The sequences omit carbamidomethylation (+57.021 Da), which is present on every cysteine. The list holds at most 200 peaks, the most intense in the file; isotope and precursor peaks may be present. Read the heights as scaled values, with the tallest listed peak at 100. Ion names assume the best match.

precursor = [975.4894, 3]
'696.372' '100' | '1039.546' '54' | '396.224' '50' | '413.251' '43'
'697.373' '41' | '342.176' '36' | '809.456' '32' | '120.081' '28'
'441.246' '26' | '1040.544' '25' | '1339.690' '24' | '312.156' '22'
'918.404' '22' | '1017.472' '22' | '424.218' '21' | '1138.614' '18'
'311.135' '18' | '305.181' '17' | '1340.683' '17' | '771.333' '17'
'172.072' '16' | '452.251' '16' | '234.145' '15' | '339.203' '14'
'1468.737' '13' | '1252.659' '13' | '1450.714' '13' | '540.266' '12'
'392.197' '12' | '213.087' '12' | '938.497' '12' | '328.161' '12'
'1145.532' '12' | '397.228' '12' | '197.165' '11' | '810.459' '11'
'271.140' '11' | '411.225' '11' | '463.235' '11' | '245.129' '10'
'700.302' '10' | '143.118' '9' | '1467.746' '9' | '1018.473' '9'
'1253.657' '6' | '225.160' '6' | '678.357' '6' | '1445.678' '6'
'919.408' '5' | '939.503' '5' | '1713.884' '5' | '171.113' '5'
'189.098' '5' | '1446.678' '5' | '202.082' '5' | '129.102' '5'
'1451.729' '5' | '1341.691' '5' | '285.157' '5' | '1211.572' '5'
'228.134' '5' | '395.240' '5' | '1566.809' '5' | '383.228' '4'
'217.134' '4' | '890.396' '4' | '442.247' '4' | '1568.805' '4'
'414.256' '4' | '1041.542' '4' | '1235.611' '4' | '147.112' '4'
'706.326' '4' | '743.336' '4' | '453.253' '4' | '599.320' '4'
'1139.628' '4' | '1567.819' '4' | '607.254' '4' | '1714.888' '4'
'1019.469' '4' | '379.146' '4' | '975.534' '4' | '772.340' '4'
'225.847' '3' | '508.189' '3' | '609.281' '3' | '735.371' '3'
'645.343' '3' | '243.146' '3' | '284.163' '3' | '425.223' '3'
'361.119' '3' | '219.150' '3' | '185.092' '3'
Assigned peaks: 696.372 (y6); 1039.546 (y9); 396.224 (y7-H2O 2+); 413.251 (a5); 697.373 (y6 M+1); 342.176 (b4); 809.456 (y7); 120.081 (imm F); 441.246 (b5); 1040.544 (y9 M+1); 1339.690 (y12); 312.156 (internal VPD); 424.218 (b5-NH3); 1138.614 (y10); 305.181 (y3); 1340.683 (y12 M+1); 172.072 (internal NG); 452.251 (y4); 234.145 (y2); 1252.659 (y11); 1450.714 (y13-NH3); 540.266 (internal PDVVE); 392.197 (internal PFF); 213.087 (internal PD); 938.497 (y8); 810.459 (y7 M+1); 271.140 (internal NGV); 411.225 (internal VPDV); 463.235 (internal PFFA); 245.129 (internal PF); 700.302 (internal PDVVEC); 143.118 (a2); 1467.746 (y13); 1253.657 (y11 M+1); 678.357 (y6-H2O); 939.503 (y8 M+1); 1713.884 (y15); 171.113 (b2); 202.082 (internal SN); 129.102 (y1-H2O); 1451.729 (y13-NH3 M+1); 1341.691 (y12 M+2); 285.157 (b3); 1211.572 (b12); 228.134 (internal LN); 1566.809 (y14); 217.134 (internal PF-CO); 442.247 (b5 M+1); 414.256 (a5 M+1); 1041.542 (y9 M+2); 147.112 (y1); 453.253 (y4 M+1); 599.320 (y5); 1567.819 (y14 M+1); 1714.888 (y15 M+1); 379.146 (internal CAF); 508.189 (internal ECAF); 735.371 (b8-NH3); 425.223 (b5-NH3 M+1); 361.119 (internal ECA); 185.092 (internal PD-CO)
Sequence: GLNGVPDVVECAFVQSNVTELPFFASK
Conf.: 99%
Runners-up: none close
Modified residues: only the fixed ones
Formula: C132H202N32O41S
Theoretical neutral mass: 2923.4426 Da
Share of listed intensity explained: 77%
Backbone bonds with an ion: 19 of 26
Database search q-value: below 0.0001
Neutral mass: 2923.446 Da
Residues the ladder does not order: G1-L2, P6-A12

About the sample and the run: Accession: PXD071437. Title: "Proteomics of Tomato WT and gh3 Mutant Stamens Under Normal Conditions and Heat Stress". The sample was prepared from Solanum lycopersicum. Conditions of this sample: strain: Micro-Tom; material: stamens from 10 mm floral buds. For digestion, trypsin was used. Note that the instrument was Q Exactive.